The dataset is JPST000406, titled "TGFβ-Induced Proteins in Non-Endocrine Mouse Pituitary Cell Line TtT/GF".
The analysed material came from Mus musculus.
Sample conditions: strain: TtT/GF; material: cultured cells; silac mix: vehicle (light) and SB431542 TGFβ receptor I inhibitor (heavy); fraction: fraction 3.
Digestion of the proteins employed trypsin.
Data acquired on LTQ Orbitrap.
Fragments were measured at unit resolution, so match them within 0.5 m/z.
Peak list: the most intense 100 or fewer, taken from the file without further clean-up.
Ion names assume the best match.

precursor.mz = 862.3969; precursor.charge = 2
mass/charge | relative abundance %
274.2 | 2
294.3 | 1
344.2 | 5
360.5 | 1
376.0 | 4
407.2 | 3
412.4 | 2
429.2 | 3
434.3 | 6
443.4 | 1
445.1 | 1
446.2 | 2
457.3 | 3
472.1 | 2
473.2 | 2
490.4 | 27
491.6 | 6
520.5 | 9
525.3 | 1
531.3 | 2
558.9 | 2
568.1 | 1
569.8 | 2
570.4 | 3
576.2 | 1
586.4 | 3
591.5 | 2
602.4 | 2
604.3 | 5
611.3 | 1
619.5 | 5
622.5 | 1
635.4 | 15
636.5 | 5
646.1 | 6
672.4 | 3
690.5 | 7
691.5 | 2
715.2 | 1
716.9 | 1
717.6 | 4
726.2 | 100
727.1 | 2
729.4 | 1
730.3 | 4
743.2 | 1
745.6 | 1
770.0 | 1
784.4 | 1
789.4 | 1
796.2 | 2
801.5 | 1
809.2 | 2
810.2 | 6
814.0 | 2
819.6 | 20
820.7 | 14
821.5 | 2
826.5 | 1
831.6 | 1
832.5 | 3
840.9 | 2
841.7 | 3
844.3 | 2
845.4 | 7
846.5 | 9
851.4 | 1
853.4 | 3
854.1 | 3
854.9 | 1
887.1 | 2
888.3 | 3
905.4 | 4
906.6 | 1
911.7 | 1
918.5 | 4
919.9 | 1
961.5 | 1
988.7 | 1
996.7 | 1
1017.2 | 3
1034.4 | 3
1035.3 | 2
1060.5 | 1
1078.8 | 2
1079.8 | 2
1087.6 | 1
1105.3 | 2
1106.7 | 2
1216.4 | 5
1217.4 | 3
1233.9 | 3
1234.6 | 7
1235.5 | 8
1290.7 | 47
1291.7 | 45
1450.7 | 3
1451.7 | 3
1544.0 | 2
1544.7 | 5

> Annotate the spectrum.
y4 at 490.4, y5 +E at 619.5, y6 +A at 690.5, y7 +E at 819.6, y8 +V at 918.5, y11 +PDC[+57.0215] at 1290.7, y12 +C[+57.0215] at 1450.7, y12++ at 726.2, b3 +SWC[+57.0215] at 434.3, b7 at 905.4, b8 +E at 1034.4, b10 +AE at 1234.6, y6-H2O at 672.4, y4 iso1 at 491.6, y6 iso1 at 691.5, y7 iso1 at 820.7, y11 iso1 at 1291.7, y12 iso1 at 1451.7

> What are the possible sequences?
SWC[+57.0215]PDC[+57.0215]VEAEPVIR[+6.0201], 99%

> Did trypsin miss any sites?
Missed cleavages: none.

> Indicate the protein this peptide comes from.
Thioredoxin domain-containing protein 17 (Txndc17, Q9CQM5), residues 41 to 54.